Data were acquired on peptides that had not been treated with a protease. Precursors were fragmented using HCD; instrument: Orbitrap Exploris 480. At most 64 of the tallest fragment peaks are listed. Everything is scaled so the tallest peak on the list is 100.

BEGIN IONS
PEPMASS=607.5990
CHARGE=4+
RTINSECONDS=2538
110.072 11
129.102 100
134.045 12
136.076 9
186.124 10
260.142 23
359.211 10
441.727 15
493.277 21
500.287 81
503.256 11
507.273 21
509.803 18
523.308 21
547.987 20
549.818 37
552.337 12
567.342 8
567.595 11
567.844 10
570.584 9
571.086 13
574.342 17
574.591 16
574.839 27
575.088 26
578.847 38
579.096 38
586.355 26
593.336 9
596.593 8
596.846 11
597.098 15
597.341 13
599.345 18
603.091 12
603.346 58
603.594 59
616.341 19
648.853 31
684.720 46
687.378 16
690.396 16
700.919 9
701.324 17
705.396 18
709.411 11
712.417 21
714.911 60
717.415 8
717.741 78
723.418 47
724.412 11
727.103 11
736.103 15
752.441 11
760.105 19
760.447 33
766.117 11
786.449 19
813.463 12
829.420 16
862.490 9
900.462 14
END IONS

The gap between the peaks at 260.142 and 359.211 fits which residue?
The spacing of 99.069 matches valine (V), whose residue mass is 99.068.

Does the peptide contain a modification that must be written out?
No modifications to list.

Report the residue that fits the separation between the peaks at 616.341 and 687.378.
Here the gap is 71.037, a match for alanine (A) with its residue mass of 71.037.

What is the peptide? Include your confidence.
- MKVFVTRRIPAEGRVALARAAD 99%

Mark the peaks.
  134.05 y(1)
  503.26 y(5)
  616.34 y(6)
  687.38 y(7)
  786.45 y(8)
  500.29 y(10)²⁺
  648.85 y(13)²⁺
  705.40 y(14)²⁺
  690.40 y(19)³⁺
  723.42 y(20)³⁺
  766.12 y(21)³⁺
  574.84 y(21)⁴⁺
  260.14 b(2)
  359.21 b(3)
  862.49 b(7)
  509.80 b(8)²⁺
  714.91 b(12)²⁺
  547.99 b(14)³⁺
  603.09 parent-H2O⁴⁺
  603.35 parent-NH3⁴⁺
  575.09 y(21)⁴⁺ M+1
  603.59 parent-NH3⁴⁺ M+1